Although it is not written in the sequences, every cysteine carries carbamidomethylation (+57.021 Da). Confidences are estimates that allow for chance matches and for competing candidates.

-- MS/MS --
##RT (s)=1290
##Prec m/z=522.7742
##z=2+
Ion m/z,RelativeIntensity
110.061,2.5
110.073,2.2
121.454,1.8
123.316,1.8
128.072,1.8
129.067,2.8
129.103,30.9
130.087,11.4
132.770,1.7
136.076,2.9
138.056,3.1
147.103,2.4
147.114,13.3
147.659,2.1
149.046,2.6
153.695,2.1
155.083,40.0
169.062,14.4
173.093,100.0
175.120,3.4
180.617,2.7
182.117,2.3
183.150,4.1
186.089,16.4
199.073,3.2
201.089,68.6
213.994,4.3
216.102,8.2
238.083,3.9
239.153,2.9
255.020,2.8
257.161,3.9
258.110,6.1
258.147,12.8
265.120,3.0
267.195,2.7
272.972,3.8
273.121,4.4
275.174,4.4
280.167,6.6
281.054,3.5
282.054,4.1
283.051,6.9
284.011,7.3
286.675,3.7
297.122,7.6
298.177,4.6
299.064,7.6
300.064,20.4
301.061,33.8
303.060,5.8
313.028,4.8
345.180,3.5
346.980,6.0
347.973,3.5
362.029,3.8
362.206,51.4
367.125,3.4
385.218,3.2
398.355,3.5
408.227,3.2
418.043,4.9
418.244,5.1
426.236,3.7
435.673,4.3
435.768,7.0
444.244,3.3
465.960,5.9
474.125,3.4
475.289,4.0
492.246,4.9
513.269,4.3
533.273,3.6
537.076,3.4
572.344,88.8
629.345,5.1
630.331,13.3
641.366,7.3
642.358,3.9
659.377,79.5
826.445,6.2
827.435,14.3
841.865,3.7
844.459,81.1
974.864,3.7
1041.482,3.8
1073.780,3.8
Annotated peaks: 129.10 y1-H2O, 130.09 y1-NH3, 147.11 y1, 173.09 a2, 186.09 int(GQ), 201.09 b2, 216.10 int(QS), 257.16 y2-H2O, 258.11 b3, 258.15 y2-NH3, 273.12 int(GQS), 275.17 y2, 280.17 int(SPL-H2O), 286.68 y5^2, 298.18 int(SPL), 345.18 y3-NH3, 362.21 y3, 385.22 y7-H2O^2, 426.24 int(QSPL), 475.29 y4, 572.34 y5, 641.37 y6-H2O, 659.38 y6, 826.45 y8-H2O, 827.44 y8-NH3, 844.46 y8
Sequence: AEGQSPLSQK
Est. probability: 0.99
Chemical formula: C43H73N13O17 | Matched intensity: 66% | Source protein: Nuclear receptor-binding factor 2 (NRBF2, Q96F24) | Location: 109-118 | Measured neutral mass: 1043.534 Da

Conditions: Derived from Homo sapiens. Which fragmentation method? HCD.